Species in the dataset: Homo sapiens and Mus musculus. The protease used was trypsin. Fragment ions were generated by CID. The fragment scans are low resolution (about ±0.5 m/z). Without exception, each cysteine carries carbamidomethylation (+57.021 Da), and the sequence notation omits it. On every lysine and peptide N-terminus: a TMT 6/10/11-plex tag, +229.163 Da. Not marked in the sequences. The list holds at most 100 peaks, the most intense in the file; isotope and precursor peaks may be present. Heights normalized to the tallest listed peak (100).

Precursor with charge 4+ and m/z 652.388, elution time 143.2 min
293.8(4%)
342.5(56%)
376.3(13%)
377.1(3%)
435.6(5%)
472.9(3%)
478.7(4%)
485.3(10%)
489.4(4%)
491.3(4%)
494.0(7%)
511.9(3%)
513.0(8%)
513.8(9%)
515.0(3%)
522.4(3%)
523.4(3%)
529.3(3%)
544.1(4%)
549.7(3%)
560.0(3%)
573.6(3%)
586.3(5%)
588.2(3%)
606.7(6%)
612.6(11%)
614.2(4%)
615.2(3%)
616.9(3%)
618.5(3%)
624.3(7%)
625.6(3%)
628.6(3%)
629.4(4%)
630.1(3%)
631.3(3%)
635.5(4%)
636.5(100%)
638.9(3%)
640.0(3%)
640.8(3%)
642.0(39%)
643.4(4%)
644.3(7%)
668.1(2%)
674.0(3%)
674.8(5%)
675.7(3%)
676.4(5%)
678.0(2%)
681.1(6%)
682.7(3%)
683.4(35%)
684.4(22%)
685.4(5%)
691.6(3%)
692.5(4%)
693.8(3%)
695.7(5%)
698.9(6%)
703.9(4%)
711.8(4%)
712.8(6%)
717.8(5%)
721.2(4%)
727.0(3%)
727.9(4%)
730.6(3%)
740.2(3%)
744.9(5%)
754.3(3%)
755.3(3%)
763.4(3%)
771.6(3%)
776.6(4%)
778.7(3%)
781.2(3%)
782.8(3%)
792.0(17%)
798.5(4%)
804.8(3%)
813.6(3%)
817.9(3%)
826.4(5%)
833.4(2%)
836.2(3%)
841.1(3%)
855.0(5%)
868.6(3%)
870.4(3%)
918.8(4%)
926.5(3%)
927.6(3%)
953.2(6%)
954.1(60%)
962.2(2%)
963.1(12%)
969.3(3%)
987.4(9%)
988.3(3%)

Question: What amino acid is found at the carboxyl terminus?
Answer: Lysine, K.

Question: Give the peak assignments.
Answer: [(342.5, "y4^2+"), (376.3, "y1"), (377.1, "y1 isotope"), (489.4, "y2"), (586.3, "y3"), (612.6, "b10^2+"), (683.4, "y4"), (798.5, "b6"), (926.5, "b7")]

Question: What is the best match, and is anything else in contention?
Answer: PAILSSQVQAQAQVTTAPPLK
Confidence: 0.99

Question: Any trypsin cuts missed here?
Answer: No site was missed.

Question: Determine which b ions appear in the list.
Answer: b6, b7 and b10.